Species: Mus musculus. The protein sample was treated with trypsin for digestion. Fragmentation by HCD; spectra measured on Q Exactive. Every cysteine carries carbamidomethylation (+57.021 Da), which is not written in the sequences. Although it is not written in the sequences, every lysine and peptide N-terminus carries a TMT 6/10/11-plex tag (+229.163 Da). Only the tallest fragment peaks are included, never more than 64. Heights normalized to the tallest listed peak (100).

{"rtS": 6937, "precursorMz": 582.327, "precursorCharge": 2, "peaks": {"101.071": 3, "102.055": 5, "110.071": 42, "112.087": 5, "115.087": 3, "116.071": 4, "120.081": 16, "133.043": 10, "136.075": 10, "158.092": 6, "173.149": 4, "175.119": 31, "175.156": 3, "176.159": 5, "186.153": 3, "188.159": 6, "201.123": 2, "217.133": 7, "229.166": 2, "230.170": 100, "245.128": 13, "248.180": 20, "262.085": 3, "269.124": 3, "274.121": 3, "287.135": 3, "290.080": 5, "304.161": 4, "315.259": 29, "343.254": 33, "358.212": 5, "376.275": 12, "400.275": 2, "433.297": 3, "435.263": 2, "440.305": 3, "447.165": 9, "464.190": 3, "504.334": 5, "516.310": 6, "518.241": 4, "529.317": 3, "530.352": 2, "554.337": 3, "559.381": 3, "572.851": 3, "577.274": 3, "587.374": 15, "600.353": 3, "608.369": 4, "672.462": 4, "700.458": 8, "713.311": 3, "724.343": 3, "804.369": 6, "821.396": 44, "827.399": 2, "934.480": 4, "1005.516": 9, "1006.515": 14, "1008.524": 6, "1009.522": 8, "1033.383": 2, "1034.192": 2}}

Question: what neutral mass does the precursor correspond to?
1162.639 Da, i.e. (m/z − 1.00728) × 2.

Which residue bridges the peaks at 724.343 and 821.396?
Measured gap 97.053 versus residue mass 97.053: a match to proline (P).

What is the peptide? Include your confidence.
LPFICER (prob. 0.99)

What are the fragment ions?
175.119: y1; 304.161: y2; 464.190: y3; 577.274: y4; 724.343: y5; 821.396: y6; 343.254: b1; 440.305: b2; 587.374: b3; 700.458: b4; 158.092: y1-NH3; 287.135: y2-NH3; 447.165: y3-NH3; 804.369: y6-NH3; 315.259: a1; 559.381: a3; 672.462: a4; 358.212: int. PFI; 518.241: int. PFIC; 102.055: imm(E); 112.087: imm(R-NH3); 120.081: imm(F); 133.043: imm(C(cam)); 230.170: intact tag

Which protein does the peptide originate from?
Lymphocyte antigen 75 (Ly75, Q60767), residues 927 to 933.